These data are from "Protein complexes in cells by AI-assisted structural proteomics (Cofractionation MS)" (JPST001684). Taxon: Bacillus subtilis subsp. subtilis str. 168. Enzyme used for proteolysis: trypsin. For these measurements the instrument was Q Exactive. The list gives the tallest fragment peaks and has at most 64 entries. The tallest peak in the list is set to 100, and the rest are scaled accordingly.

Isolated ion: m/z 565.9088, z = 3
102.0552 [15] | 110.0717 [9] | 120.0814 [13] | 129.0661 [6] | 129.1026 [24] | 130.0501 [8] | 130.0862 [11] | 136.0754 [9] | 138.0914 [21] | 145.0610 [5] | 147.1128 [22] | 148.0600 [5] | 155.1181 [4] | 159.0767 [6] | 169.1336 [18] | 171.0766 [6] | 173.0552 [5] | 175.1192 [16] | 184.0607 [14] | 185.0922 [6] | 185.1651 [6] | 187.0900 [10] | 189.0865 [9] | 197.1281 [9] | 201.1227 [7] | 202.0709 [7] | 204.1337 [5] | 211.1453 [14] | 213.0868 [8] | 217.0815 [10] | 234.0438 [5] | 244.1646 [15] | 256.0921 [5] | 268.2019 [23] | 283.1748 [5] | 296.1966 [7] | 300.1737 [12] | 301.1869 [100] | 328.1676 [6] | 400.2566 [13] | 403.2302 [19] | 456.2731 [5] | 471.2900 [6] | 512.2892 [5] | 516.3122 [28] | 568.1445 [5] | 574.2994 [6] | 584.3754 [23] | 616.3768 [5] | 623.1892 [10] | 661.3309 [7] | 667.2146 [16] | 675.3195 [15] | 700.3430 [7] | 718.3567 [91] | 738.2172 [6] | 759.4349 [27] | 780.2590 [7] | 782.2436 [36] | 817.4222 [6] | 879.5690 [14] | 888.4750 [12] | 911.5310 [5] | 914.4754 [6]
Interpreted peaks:
ion	m/z
y1 +K	147.1128
y2 +P	244.1646
y3 +G	301.1869
y4 +V	400.2566
y5 +C[+71.0371]	574.2994
y6 +S	661.3309
y7 +G	718.3567
y8 +V	817.4222
y9 +P	914.4754
b2 +TD	217.0815
b5 +D[+23.9581]PD	568.1445
b6 +V	667.2146
b7 +D	782.2436
y1-18	129.1026
y1-17	130.0862
y3-18	283.1748
y7-18	700.3430
a2	189.0865
internal-GS	145.0610
internal-PV-28	169.1336
internal-PD-28	185.0922
internal-PV	197.1281
internal-PD	213.0868
Peptide candidates: {"TDDPDVDPVGSC(pam)VGPK with an aluminium ion in place of three protons (+23.958 Da) (unlocalised)": "weak, 40%"}